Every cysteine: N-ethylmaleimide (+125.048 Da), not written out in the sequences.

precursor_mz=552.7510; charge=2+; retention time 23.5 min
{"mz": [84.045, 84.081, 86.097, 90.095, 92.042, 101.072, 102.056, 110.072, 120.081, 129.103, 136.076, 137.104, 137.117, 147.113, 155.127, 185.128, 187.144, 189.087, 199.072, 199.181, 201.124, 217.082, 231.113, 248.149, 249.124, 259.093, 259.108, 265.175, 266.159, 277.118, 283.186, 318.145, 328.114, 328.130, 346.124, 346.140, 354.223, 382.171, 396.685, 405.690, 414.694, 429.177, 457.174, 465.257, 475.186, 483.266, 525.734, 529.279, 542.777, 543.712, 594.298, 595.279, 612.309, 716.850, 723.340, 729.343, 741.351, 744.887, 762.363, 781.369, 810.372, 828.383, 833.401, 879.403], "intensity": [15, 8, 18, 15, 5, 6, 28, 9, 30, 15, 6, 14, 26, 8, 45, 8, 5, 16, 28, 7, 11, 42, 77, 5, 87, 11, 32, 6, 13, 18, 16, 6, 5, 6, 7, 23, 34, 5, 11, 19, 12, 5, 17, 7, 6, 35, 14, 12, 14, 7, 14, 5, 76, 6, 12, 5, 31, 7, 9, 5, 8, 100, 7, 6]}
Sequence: EFSEEEAQK[+8.0142], 0.99
PTMs: a heavy SILAC label on K9
Error: +1.1 ppm
Explained intensity: 70%
Bonds covered: 7 of 8
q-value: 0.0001
Species: Drosophila melanogaster
Peaks accounted for: 155.127 y1; 283.186 y2; 354.223 y3; 483.266 y4; 612.309 y5; 741.351 y6; 828.383 y7; 414.694 y7^2; 277.118 b2; 137.117 y1-H2O; 265.175 y2-H2O; 266.159 y2-NH3; 465.257 y4-H2O; 594.298 y5-H2O; 595.279 y5-NH3; 723.340 y6-H2O; 810.372 y7-H2O; 405.690 y7-H2O^2; 259.108 b2-H2O; 346.140 b3-H2O; 475.186 b4-H2O; 102.056 a1; 249.124 a2; 189.087 internal SE-CO; 199.072 internal SE-H2O; 217.082 internal SE; 259.093 internal EE; 328.114 internal SEE-H2O; 346.124 internal SEE; 84.045 imm. E-H2O; 101.072 imm. Q; 120.081 imm. F

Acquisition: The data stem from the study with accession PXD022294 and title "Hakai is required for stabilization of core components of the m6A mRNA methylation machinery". The sample originates from Drosophila melanogaster. The sample: strain: S2R+; material: cells; silac mix: Hakai knockdown (heavy) vs lacZ control knockdown (light), forward. Digestion: trypsin. Spectra from Q Exactive Plus, fragmentation method HCD.